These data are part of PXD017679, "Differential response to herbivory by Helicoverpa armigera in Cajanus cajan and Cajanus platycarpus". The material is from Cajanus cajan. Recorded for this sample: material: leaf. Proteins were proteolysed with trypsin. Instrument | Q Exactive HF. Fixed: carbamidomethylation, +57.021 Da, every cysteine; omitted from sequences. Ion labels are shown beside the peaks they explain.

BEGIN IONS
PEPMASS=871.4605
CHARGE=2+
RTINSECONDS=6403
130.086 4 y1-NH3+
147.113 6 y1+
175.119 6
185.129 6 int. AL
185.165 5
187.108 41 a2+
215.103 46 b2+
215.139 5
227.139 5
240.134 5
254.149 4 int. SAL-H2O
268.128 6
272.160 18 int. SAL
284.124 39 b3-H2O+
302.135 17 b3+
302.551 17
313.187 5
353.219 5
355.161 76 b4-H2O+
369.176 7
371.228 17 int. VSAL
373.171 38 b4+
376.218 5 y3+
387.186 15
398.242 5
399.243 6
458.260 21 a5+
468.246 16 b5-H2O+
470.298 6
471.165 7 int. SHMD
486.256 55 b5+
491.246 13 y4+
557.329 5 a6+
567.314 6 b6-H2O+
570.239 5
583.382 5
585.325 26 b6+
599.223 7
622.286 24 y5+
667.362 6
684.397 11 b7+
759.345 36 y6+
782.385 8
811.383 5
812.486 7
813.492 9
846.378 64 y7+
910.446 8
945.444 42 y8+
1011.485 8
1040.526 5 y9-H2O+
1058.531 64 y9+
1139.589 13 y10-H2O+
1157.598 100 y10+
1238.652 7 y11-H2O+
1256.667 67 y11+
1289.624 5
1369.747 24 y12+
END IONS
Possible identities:
* DVSALVVLVSHMDQTK (prob. 99%)
Chemical formula: C75H128N20O25S
Error: -0.9 ppm
Matched intensity: 84%
Bonds covered: 13 of 15
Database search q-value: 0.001
Precursor neutral mass: 1740.906 Da
Stretches of unproven order: D1-V2, Q14-T15